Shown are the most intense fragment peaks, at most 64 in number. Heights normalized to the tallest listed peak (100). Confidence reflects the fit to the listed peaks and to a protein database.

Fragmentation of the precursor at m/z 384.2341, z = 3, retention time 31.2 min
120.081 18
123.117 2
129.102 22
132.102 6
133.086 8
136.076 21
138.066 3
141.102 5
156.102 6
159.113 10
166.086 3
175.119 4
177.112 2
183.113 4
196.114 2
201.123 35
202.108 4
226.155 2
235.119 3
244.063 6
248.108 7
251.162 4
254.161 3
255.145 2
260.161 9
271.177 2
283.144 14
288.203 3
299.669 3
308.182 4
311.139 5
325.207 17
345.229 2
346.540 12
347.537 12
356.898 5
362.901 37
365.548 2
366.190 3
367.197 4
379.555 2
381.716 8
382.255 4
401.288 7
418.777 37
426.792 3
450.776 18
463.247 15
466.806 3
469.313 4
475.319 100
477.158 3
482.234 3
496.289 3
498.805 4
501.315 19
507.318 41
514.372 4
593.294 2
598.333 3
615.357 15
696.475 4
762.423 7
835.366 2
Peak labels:
- y1, 132.102
- b3^2, 196.114
- b2, 235.119
- y6^3, 254.161
- y2-NH3, 271.177
- y2, 288.203
- prec-CH4SO^3, 362.901
- b6-NH3^2, 367.197
- y3, 401.288
- y8-CH4SO^2, 475.319
- y8-NH3^2, 498.805
- y8^2, 507.318
- y4, 514.372
- y6-CH4SO, 696.475
Ranked matches:
1. HPRM[Oxidation]VILRL | high
Modifications: oxidation on M4; Chemical formula: C51H91N17O11S; Explained intensity: 35%; Backbone bonds with an ion: 7 of 8; Observed mass: 1149.680 Da; Order taken from the database: M4-V5

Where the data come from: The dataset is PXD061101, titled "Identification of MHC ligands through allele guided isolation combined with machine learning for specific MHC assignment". The biological source of the sample is Homo sapiens. The workflow contained no protease digestion step. Mass spectrometer: Q Exactive. Fragmentation method: HCD.